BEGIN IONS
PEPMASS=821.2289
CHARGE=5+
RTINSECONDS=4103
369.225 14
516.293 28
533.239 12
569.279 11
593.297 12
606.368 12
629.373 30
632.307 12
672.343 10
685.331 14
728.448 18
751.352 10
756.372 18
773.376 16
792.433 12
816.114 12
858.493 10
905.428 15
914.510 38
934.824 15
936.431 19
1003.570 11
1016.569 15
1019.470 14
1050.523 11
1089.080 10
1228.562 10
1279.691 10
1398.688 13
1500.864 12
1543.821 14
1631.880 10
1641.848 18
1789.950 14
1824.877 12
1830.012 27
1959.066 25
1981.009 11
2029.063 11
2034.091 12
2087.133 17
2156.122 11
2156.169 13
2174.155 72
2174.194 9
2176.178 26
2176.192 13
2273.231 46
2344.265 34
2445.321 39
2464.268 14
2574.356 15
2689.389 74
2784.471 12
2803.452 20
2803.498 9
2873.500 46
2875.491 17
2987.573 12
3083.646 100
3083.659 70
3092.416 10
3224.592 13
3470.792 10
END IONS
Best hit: SVSMQVAAMNPIALDETAVSQETIDKELEIERELLTK (0.90)
Modified residues: none; Theoretical neutral mass: 4101.0861 Da; Precursor error: +5.4 ppm; Intensity explained: 49%; Taxon: Chryseobacterium nematophagum; Residues the ladder does not order: S1-Q5, A7-M9, P11-I12, T23-D25, K26-K37
Marked peaks: b5+ (533.239); b6+ (632.307); b7-H2O+ (685.331); b8-H2O+ (756.372); b9+ (905.428); y24+++ (934.824); b10+ (1019.470); y12+ (1500.864); y15+ (1830.012); y16+ (1959.066); y17+ (2087.133); y18-H2O+ (2156.122); y18+ (2174.155); y19+ (2273.231); y20+ (2344.265); y21+ (2445.321); y22+ (2574.356); y23+ (2689.389); y24-H2O+ (2784.471); y25+ (2873.500); y27+ (3083.646); y31+ (3470.792)

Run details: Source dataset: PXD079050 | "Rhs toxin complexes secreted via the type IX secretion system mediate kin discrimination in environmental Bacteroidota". The specimen is from Chryseobacterium nematophagum. Recorded for this sample: material: culture supernatant (secreted proteins); time: overnight culture; extract: TCA precipitation. Peptides were generated by digestion with trypsin. The peptides were measured on timsTOF HT.